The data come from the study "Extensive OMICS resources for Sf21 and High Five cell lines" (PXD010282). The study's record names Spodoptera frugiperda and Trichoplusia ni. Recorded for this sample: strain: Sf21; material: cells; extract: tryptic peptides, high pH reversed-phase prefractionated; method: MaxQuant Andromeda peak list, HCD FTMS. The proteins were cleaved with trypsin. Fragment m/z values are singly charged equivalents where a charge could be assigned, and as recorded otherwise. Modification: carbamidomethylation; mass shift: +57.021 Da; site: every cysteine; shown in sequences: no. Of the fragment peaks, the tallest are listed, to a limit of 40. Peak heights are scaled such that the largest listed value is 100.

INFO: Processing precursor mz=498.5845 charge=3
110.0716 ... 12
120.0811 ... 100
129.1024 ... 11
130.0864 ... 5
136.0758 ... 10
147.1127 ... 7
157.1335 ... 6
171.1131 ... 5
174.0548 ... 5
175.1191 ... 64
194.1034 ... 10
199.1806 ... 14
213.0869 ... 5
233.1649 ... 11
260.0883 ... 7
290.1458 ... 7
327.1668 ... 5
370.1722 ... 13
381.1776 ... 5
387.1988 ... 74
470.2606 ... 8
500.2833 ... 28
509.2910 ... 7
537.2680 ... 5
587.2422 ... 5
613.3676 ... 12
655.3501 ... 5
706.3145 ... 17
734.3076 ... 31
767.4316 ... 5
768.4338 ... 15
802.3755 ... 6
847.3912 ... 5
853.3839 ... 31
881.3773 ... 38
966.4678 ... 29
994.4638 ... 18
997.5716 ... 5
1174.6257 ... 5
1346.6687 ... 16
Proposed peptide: FGDREEFLLPDR (prob. 0.99)
Calculated mass: 1492.7310 Da; Mass error: +0.4 ppm; Share of listed intensity explained: 75%; Bonds covered: 8 of 11; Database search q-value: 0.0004; Measured neutral mass: 1492.732 Da; Residues the ladder does not order: G2-D3, R4-E6
Identified fragments: {"immonium F": 120.0811, "y1": 175.1191, "y3++": 194.1034, "int PD": 213.0869, "y2": 290.1458, "y3-NH3": 370.1722, "y3": 387.1988, "y4": 500.2833, "y5": 613.3676, "a6": 706.3145, "b6": 734.3076, "a7": 853.3839, "b7": 881.3773, "a8": 966.4678, "b8": 994.4638, "y9": 1174.6257, "y11": 1346.6687}